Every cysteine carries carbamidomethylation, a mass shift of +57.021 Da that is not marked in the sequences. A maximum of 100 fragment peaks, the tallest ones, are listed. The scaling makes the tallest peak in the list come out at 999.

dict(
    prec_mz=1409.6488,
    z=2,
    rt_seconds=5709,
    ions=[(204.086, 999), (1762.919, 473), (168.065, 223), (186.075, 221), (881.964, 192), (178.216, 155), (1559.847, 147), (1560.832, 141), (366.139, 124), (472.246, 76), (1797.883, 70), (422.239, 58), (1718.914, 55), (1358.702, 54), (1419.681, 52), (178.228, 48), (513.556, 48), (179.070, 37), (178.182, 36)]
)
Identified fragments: nothing assigned
First choice: unknown
Neutral mass: 2817.283 Da

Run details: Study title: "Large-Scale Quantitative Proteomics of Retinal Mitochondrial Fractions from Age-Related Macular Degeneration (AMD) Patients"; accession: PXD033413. Organism of origin: Homo sapiens. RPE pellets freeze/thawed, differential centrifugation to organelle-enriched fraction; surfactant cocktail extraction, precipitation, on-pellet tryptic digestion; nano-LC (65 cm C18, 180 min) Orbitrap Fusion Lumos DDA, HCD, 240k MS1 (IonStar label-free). Sample conditions: material: retinal pigment epithelium, organelle-enriched fraction; clinical group: early AMD (Minnesota Grading System stage 2). Enzyme used for proteolysis: trypsin. Instrument of acquisition: Orbitrap Fusion Lumos.